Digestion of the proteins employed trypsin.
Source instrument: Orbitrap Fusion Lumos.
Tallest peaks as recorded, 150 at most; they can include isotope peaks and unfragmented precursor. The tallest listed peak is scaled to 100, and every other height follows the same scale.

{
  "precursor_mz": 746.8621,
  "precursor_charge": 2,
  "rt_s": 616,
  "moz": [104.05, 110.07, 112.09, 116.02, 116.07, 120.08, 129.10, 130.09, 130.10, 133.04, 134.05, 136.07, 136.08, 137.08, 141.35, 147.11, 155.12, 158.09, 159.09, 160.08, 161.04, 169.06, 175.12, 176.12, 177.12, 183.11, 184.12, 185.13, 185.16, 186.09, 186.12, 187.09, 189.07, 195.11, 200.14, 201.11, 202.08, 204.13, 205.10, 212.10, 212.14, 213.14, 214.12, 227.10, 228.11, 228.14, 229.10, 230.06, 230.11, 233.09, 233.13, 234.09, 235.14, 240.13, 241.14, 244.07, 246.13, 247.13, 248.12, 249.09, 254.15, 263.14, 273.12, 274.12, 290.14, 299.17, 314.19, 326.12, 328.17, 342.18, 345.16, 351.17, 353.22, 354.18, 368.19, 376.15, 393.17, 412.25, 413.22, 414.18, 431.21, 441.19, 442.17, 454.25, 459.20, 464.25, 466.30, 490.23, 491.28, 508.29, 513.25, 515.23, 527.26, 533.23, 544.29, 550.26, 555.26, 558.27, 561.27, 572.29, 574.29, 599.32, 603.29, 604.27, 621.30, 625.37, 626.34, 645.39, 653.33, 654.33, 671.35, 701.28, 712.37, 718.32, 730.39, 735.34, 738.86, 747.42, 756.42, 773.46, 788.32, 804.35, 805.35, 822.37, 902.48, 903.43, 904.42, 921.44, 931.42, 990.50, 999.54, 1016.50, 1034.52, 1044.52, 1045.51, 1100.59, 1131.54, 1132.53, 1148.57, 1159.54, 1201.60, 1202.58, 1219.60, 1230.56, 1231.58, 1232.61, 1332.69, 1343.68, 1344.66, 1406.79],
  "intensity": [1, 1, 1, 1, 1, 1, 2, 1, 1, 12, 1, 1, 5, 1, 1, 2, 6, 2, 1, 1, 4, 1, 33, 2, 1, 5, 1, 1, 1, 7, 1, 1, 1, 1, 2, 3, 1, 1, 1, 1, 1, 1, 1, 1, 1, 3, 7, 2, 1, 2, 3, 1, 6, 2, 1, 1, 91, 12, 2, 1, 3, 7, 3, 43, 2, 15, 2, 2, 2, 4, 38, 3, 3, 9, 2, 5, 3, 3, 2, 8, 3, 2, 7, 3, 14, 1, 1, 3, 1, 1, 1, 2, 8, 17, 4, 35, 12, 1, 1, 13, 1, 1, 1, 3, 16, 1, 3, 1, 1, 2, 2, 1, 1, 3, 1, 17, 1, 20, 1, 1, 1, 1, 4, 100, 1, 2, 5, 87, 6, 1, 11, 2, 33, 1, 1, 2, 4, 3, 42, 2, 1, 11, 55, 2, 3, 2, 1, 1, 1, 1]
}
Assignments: 822.37 [y7], 246.13 [a2], 921.44 [y8], 1219.60 [y11], 274.12 [b2], 1148.57 [y10], 345.16 [b3], 550.26 [y4], 175.12 [y1], 1034.52 [y9], 533.23 [y4-NH3], 735.34 [y6], 621.30 [y5], 299.17 [internal-LAN], 459.20 [b4], 572.29 [b5], 133.04 [a1], 555.26 [b5-NH3], 247.13 [a2 M+1], 1202.58 [y11-NH3], 442.17 [b4-NH3], 186.09 [internal-AN], 136.08 [imm Y], 904.42 [y8-NH3], 376.15 [internal-PYD], 1131.54 [y10-NH3], 544.29 [a5], 805.35 [y7-NH3], 273.12 [y2-NH3], 604.27 [y5-NH3], 718.32 [y6-NH3], 431.21 [a4], 412.25 [internal-LANL], 290.14 [y2], 176.12 [y1 M+1], 671.35 [b6], 903.43 [y8-H2O], 654.33 [b6-NH3], 158.09 [y1-NH3], 1016.50 [y9-H2O], 441.19 [b4-H2O], 185.13 [internal-LA], 187.09 [internal-AN M+1], 1201.60 [y11-H2O], 112.09 [imm R-NH3], 603.29 [y5-H2O], 1332.69 [y12], 202.08 [internal-SN], 137.08 [imm Y M+1], 177.12 [y1 M+2], 134.05 [a1 M+1]
First choice: C[+57.0215]LANLVSNAPYDR
Est. probability: 99%
PTMs: carbamidomethylation on C1
Theoretical neutral mass: 1491.7140 Da
Bond coverage: 11 of 12
Measured neutral mass: 1491.710 Da